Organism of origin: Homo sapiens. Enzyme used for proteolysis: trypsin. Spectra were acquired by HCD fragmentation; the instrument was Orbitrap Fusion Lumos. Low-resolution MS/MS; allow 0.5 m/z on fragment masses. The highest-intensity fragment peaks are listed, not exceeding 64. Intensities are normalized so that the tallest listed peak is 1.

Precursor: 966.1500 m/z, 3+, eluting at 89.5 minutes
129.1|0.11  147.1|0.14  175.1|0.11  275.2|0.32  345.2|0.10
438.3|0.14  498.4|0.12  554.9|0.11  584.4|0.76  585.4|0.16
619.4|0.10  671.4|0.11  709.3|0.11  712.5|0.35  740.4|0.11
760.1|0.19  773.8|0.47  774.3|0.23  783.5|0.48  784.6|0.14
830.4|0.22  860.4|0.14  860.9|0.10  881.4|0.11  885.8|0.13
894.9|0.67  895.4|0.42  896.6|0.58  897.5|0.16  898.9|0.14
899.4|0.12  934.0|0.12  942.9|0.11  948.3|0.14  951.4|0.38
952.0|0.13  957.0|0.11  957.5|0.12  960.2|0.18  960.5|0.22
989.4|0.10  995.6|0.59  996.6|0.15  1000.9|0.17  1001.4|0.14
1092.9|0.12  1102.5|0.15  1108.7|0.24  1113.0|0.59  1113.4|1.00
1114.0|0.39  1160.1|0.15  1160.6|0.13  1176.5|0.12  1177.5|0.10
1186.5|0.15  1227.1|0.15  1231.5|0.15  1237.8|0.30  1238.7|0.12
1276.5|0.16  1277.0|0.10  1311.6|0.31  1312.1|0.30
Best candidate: AMDEMN(-17.03)GKEIEGEEIEIVLAKPPDKK
Probability correct: 70%
Alternatives: none in contention
Measured neutral mass: 2895.428 Da
Fragment matches: 129.1 (y1-H2O), 147.1 (y1), 175.1 (a2), 275.2 (y2), 498.4 (y9^2), 554.9 (y10^2), 584.4 (y5), 585.4 (y5+i), 619.4 (y11^2), 709.3 (b13^2), 712.5 (y6), 740.4 (y13^2), 773.8 (b14^2), 783.5 (y7), 784.6 (y7+i), 830.4 (b15^2), 860.4 (b8), 885.8 (b16-H2O^2), 894.9 (b16^2), 896.6 (y8), 897.5 (y8+i), 898.9 (y24^3), 951.4 (b17^2), 960.5 (precursor-H2O^3), 989.4 (b9), 995.6 (y9), 996.6 (y9+i), 1000.9 (b18^2), 1092.9 (b20^2), 1102.5 (b10), 1108.7 (y10), 1160.1 (y21^2), 1231.5 (b11), 1237.8 (y11), 1238.7 (y11+i), 1311.6 (b24^2)